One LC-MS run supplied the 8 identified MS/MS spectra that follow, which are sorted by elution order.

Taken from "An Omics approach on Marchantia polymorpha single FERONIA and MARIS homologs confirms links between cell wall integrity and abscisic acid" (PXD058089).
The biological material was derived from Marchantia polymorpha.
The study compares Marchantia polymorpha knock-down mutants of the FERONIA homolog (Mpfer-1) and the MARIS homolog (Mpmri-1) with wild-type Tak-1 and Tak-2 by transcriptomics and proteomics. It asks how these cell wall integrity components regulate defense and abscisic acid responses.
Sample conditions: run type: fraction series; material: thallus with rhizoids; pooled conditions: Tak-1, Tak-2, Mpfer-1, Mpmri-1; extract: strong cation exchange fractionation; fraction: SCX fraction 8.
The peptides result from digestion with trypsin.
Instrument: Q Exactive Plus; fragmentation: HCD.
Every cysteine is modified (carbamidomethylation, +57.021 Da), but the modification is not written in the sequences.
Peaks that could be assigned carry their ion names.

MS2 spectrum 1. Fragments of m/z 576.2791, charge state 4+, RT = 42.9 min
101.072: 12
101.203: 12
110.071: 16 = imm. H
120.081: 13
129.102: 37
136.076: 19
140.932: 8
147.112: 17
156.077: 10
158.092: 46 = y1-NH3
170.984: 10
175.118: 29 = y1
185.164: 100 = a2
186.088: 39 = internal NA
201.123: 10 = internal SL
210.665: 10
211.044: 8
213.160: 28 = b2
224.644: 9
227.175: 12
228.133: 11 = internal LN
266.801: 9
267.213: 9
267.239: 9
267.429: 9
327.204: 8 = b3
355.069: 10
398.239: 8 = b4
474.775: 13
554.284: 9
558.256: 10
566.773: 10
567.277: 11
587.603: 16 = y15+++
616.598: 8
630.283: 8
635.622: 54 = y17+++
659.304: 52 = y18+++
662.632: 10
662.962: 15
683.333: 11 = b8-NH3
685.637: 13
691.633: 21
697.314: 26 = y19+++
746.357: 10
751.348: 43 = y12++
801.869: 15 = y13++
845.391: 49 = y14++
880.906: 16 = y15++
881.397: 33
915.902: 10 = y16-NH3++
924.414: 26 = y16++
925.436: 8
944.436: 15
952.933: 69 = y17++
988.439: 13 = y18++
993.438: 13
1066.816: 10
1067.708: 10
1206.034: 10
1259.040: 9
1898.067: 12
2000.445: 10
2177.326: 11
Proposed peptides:
1. VLNAGSASTHEEEEETSSLRR - highly likely

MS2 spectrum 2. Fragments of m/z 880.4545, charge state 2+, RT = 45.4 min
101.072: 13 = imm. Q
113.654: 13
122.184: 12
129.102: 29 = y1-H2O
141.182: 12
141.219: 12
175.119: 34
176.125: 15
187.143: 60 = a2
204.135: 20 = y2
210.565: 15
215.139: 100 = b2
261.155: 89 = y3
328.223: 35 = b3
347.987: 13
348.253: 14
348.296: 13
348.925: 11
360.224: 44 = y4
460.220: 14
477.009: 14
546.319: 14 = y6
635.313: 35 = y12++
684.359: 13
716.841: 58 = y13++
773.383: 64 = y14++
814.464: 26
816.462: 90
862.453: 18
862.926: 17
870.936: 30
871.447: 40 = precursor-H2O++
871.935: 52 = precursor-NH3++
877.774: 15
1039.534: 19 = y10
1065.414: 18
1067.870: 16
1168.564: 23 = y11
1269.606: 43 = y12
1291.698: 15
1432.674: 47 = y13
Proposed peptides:
1. TLIYTENHNQSVVGGK - almost certain

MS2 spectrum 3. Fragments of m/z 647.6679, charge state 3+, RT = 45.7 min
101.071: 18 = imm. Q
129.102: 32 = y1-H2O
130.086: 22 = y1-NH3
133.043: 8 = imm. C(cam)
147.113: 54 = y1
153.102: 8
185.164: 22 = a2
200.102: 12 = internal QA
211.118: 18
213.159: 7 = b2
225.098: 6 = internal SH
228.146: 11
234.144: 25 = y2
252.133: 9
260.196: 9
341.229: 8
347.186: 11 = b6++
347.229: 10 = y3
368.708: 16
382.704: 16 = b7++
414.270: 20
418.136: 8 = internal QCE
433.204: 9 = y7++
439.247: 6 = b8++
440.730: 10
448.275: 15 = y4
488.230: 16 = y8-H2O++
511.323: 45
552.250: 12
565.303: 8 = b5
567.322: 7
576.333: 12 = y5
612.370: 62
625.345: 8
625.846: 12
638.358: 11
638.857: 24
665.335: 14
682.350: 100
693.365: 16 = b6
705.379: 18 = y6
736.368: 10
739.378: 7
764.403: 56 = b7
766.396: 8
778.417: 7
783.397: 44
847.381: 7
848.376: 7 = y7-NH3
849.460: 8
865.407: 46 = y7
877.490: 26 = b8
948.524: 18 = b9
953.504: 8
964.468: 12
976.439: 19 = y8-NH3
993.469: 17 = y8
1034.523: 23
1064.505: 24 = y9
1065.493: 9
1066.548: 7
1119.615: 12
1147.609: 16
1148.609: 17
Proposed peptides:
1. VISHQQALAQCEQTLSK - almost certain

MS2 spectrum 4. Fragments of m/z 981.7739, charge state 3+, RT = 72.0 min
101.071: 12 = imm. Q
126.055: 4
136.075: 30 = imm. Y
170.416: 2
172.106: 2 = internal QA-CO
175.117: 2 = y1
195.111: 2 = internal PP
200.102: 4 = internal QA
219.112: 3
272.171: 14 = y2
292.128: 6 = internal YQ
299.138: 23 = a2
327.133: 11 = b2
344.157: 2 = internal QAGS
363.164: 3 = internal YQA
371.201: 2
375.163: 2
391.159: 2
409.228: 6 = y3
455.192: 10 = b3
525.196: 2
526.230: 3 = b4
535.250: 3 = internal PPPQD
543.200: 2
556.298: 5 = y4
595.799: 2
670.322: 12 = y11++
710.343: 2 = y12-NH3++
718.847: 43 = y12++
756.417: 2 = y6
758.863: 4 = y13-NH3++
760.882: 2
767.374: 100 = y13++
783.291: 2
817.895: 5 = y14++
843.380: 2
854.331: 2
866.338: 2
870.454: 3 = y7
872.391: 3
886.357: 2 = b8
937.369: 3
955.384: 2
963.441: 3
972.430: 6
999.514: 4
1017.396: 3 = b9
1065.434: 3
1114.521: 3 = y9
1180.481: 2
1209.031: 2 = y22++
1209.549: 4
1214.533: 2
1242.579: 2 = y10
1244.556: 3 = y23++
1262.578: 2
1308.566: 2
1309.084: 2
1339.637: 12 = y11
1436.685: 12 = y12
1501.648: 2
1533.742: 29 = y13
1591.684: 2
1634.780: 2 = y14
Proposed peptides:
1. YYQAGSSEMYGATPPPQDENTVFHPR picked at isotope +1 - highly likely

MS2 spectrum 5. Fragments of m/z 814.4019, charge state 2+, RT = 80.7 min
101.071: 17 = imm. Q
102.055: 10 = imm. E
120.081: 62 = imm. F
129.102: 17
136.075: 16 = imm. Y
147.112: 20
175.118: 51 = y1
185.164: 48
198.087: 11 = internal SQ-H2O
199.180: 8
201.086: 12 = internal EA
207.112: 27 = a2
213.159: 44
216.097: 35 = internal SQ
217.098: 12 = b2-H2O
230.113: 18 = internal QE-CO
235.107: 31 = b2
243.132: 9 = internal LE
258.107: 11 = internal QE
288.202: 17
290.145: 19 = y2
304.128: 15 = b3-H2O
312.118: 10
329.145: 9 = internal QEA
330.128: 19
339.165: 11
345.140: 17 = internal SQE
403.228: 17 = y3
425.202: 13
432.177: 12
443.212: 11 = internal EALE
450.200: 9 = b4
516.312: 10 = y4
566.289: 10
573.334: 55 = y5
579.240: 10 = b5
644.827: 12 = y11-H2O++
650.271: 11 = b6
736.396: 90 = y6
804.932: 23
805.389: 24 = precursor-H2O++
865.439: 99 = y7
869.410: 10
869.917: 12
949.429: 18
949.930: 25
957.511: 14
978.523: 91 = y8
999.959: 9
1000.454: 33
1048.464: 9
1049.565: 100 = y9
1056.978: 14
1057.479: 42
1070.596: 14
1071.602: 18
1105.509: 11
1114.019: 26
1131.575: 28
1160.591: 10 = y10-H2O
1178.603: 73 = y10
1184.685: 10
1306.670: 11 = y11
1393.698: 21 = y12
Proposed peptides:
1. FSSQEALEYGLIDR - almost certain

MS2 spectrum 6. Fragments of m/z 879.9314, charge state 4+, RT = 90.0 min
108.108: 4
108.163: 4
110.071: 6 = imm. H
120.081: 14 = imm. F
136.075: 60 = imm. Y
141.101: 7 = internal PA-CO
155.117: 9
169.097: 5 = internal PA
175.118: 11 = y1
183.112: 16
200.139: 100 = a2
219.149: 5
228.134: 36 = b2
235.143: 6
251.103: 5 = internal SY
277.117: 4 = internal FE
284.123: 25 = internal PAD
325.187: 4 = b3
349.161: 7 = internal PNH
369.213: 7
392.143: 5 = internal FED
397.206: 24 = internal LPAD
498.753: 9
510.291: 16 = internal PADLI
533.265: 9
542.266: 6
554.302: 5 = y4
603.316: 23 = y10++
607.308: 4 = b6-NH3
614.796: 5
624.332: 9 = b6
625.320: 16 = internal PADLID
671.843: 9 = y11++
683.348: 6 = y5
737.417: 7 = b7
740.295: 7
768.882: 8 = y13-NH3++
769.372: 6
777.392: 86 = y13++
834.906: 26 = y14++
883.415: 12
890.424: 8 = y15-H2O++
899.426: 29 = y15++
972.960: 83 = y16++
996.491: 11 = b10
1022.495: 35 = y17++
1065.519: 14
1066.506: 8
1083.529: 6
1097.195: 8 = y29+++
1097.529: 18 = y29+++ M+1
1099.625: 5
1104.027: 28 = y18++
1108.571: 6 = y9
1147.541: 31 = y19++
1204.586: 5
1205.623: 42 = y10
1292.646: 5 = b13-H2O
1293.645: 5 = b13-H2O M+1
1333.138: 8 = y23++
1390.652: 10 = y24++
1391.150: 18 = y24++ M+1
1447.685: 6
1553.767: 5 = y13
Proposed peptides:
1. NLPADLIDGSNLSYVFEDPNHPPQSIEEIHR - almost certain

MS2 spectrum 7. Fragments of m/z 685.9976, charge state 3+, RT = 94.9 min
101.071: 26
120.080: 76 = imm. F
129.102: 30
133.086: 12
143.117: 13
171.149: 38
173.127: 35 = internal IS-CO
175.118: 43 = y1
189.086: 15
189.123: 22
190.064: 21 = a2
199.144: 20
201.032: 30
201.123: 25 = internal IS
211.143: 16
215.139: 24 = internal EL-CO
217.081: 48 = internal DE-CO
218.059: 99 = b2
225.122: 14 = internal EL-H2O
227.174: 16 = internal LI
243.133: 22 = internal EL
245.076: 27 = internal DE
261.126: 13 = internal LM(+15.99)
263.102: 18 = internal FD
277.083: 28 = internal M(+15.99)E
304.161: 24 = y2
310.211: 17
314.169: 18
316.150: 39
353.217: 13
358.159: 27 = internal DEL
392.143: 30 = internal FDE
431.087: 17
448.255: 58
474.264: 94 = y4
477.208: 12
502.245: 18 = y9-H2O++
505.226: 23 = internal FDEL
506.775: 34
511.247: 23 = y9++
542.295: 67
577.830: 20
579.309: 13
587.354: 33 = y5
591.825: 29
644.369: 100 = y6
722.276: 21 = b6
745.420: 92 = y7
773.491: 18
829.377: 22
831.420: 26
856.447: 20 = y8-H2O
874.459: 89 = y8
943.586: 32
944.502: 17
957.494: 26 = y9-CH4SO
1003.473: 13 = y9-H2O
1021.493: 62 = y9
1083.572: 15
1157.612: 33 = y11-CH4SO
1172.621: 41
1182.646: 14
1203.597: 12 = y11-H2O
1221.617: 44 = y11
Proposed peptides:
1. GCFDELISLM(+15.99)ETGLGLER - almost certain

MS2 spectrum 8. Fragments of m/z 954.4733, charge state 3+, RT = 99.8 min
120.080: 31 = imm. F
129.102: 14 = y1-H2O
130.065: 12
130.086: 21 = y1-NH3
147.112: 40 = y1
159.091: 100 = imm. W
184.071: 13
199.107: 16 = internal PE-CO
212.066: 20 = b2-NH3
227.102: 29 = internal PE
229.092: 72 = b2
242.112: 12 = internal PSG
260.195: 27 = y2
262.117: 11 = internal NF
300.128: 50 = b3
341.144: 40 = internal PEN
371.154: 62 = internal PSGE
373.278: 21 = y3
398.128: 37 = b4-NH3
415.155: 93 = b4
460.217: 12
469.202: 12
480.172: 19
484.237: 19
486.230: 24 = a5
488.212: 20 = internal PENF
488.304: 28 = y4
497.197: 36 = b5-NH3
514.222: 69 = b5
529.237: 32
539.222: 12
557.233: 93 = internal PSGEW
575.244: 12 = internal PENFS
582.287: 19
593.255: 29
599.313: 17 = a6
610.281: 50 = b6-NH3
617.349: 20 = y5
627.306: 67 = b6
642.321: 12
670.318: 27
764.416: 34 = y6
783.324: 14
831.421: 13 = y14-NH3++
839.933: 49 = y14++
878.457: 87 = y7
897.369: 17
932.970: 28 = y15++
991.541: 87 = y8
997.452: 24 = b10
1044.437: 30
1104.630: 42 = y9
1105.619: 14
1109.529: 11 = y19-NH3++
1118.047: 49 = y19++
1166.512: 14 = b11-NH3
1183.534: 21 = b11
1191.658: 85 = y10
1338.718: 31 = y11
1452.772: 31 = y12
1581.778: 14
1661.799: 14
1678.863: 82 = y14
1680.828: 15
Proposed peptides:
1. NNADVLPSGEWPENFSLLNFEDLLK - almost certain